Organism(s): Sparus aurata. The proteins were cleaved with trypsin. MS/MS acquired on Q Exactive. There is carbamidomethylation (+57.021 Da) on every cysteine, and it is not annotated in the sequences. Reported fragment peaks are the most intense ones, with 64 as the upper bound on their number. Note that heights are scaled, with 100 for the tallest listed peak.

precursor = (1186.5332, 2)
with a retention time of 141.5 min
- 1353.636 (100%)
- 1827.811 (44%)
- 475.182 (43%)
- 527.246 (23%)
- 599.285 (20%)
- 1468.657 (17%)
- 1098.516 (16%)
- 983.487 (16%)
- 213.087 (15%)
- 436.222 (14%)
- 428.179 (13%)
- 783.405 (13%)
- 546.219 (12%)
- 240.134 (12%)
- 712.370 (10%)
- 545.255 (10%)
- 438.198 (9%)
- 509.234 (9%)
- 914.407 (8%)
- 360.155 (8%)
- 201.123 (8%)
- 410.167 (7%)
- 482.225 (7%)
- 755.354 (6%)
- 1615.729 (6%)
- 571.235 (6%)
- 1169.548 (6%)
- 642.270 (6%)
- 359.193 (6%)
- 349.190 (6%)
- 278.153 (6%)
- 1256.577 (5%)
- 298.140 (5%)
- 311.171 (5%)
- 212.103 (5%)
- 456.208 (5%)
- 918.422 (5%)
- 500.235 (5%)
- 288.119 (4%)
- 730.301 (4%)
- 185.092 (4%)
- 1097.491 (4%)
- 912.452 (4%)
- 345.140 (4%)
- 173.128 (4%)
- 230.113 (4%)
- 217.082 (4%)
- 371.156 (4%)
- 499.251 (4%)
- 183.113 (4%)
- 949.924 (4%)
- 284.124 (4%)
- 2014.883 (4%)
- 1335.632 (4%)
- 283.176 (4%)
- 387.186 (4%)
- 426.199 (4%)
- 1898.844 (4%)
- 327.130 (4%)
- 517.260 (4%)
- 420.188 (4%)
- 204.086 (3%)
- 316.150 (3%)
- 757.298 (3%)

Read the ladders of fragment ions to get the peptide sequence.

Precursor (2+) at m/z 1186.5332: neutral mass 2371.052 Da.

y ladder, read from the C-terminal end, beginning with water plus a proton (19.018):
y2 278.153: +259.135 = a gap, perhaps K + M
y3 349.190: +71.037 = A
y4 436.222: +87.032 = S
y5 599.285: +163.063 = Y
y6 712.370: +113.085 = L/I
y7 783.405: +71.035 = A
y8 912.452: +129.047 = E
y9 983.487: +71.035 = A
y10 1098.516: +115.029 = D
y11 1169.548: +71.032 = A
y12 1256.577: +87.029 = S
y13 1353.636: +97.059 = P
y14 1468.657: +115.021 = D
y15 1615.729: +147.072 = F
y17 1827.811: +212.082 = a gap, perhaps D + P
y18 1898.844: +71.033 = A
Subtract the last y ion from the whole peptide (MH+): 473.22 = residues not identified by this step

Beginning at a proton (1.007), read the b ions from the N-terminus:
b? 359.193: +358.186 = residues not identified by this step
b? 545.255: +186.062 = a gap, perhaps W, or A + D, or E + G

Joining the ladders at b 359.193 and y 1898.844: 115.03 = D

From these steps alone: [gap 358.186]DA[gap 212.082]FDPSADAEALYSA[gap 259.135]. Each L may be isoleucine.

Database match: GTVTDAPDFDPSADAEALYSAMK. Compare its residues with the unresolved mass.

358.186: GTVT, 358.185 by calculation
212.082: PD, 212.080 by calculation
259.135: MK, 259.135 by calculation
Peptide mass: 2371.053 Da (calculated).

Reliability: 99%
Peak assignments:
int TV-CO	173.128
int TV-H2O	183.113
int PS	185.092
int TV	201.123
int PD	213.087
int TD	217.082
b3-H2O	240.134
y2	278.153
int DAP	284.124
int TDA	288.119
int VTD-H2O	298.140
int VTD	316.150
int SADA	345.140
y3	349.190
b4	359.193
int PDF	360.155
int DPSA	371.156
int VTDA	387.186
y4	436.222
b5-H2O	456.208
int PDFD	475.182
a6	517.260
b6-H2O	527.246
b6	545.255
int PSADAE	571.235
y5	599.285
y6	712.370
y7	783.405
y8	912.452
y17 2+	914.407
y18 2+	949.924
y9	983.487
y10	1098.516
y11	1169.548
y12	1256.577
y13-H2O	1335.632
y13	1353.636
y14	1468.657
y15	1615.729
y17	1827.811
y18	1898.844